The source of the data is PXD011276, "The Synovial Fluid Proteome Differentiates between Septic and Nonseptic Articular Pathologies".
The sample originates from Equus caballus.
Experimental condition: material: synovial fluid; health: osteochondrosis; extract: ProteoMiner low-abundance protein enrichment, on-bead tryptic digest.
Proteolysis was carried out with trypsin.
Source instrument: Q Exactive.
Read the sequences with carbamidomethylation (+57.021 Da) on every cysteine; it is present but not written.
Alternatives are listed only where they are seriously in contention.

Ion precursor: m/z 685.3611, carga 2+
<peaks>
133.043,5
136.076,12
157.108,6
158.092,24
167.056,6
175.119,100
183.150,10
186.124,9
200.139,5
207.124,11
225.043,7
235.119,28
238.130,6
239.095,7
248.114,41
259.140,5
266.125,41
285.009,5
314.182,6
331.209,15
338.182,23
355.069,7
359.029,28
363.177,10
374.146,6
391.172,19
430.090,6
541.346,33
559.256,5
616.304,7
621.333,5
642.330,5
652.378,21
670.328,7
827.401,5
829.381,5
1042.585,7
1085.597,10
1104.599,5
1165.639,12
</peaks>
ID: GAHPLSIEPIGVR + an aluminium ion in place of three protons (+23.958 Da) (site open)
Confidence: high
Organism: Equus caballus
Assigned peaks:
m/z 175.12: y1
m/z 331.21: y3
m/z 541.35: y5
m/z 1104.60: y10
m/z 621.33: y11++
m/z 266.13: b3
m/z 363.18: b4
m/z 829.38: b8
m/z 157.11: y1-H2O
m/z 158.09: y1-NH3
m/z 314.18: y3-NH3
m/z 248.11: b3-H2O
m/z 238.13: a3
m/z 207.12: HP-CO internal
m/z 235.12: HP internal